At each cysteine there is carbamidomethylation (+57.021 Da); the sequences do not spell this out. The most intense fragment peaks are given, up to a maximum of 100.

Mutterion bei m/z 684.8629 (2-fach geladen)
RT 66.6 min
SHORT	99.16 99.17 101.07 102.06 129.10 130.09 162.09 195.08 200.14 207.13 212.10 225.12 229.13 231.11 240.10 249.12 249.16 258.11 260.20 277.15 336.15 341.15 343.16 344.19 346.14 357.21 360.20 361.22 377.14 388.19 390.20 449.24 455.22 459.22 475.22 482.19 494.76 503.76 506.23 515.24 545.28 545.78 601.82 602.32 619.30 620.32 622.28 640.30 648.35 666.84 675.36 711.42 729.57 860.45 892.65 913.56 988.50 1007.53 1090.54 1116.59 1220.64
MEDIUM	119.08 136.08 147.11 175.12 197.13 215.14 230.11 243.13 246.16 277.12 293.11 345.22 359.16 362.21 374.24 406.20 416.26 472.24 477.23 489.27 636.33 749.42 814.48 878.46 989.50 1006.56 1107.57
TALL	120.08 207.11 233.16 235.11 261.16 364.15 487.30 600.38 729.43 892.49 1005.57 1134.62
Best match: SFELYELAAVAR
How sure: 0.99
Alternative assignments: nothing close
PTMs: none | Elemental formula: C63H97N15O19 | Calculated mass: 1367.7085 Da | Precursor mass error: +2.0 ppm | Share of listed intensity explained: 64% | Protein: Ferritin (PSYICH_LOCUS2826, A0A9P0CJ53)
Annotation: 102.06 [immonium E], 120.08 [immonium F], 136.08 [immonium Y], 175.12 [y1], 207.11 [a2], 215.14 [int(EL-CO)], 225.12 [int(EL-H2O)], 229.13 [y2-NH3], 235.11 [b2], 243.13 [int(EL)], 246.16 [y2], 249.12 [int(FE-CO)], 249.16 [int(LY-CO)], 277.12 [int(FE)], 277.15 [int(LY)], 293.11 [int(YE)], 336.15 [a3], 345.22 [y3], 346.14 [b3-H2O], 364.15 [b3], 388.19 [int(ELY-H2O)], 390.20 [int(FEL)], 406.20 [int(ELY)], 416.26 [y4], 449.24 [a4], 459.22 [b4-H2O], 477.23 [b4], 487.30 [y5], 600.38 [y6], 622.28 [b5-H2O], 640.30 [b5], 711.42 [y7-H2O], 729.43 [y7], 892.49 [y8], 1005.57 [y9], 1134.62 [y10]

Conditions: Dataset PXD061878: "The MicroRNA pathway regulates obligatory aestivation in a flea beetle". The sample originates from Psylliodes chrysocephalus. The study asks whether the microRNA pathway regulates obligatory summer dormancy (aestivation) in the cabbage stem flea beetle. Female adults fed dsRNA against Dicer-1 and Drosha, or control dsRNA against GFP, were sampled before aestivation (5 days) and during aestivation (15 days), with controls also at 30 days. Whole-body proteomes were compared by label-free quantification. The digest was prepared with trypsin. Instrument: Q Exactive (fragmentation by HCD).